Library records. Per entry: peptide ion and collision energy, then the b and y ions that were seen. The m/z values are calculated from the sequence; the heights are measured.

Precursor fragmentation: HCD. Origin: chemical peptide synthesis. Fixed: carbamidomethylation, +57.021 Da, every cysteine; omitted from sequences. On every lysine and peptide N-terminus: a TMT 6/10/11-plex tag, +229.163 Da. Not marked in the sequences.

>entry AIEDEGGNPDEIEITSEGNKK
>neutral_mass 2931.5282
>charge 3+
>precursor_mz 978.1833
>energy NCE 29
ProductMz  Int.       assignment
301.207    31         b1
376.276    23         y1
414.291    23         b2
452.803    23         y4++
543.334    23         b3
560.840    8          y6++
611.364    15         y7++
658.361    46         b4
667.906    15         y8++
732.427    8          y9++
787.404    23         b5
788.969    8          y10++
844.425    8          b6
853.490    15         y11++
901.446    23         b7
904.598    31         y4
959.530    23         y13++
1015.489   100        b8
1033.641   15         y5
1120.673   31         y6
1138.094   8          y17++
1221.720   46         y7
1227.569   23         b10
1334.804   15         y8
1356.612   23         b11
1463.847   15         y9
1598.738   8          b13
$$$$

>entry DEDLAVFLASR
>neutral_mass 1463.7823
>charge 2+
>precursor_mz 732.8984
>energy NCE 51
ProductMz  Int.       assignment
175.119    33         y1
262.151    7          y2
333.188    5          y3
345.197    23         b1
474.240    11         b2
589.267    100        b3
593.341    3          y5
692.409    1          y6
702.351    43         b4
763.446    1          y7
773.388    43         b5
872.456    7          b6
876.530    3          y8
$$$$

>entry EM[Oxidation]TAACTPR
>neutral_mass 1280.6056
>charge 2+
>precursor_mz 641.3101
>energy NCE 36
ProductMz  Int.       assignment
175.119    19         y1
272.172    41         y2
359.213    61         b1
373.219    10         y3
506.248    7          b2
533.250    6          y4
604.287    13         y5
607.296    10         b3
675.324    100        y6
678.333    17         b4
749.370    26         b5
776.372    35         y7
909.401    19         b6
923.407    7          y8
1010.448   17         b7
$$$$

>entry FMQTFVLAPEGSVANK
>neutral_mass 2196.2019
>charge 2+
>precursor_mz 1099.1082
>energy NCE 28
ProductMz  Int.       assignment
376.276    9          y1
377.239    9          b1
490.319    9          y2
508.279    9          b2
561.356    18         y3
636.338    18         b3
737.385    18         b4
804.478    9          y6
884.454    18         b5
983.522    45         b6
1030.573   100        y8
1096.606   45         b7
1101.610   45         y9
1167.643   64         b8
1214.694   27         y10
1313.763   9          y11
$$$$

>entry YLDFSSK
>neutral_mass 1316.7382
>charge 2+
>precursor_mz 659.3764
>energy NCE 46
ProductMz  Int.       assignment
376.276    27         y1
393.234    86         b1
463.308    25         y2
506.318    22         b2
550.340    21         y3
621.345    100        b3
697.408    21         y4
768.413    10         b4
812.435    8          y5
855.445    4          b5
925.519    5          y6
$$$$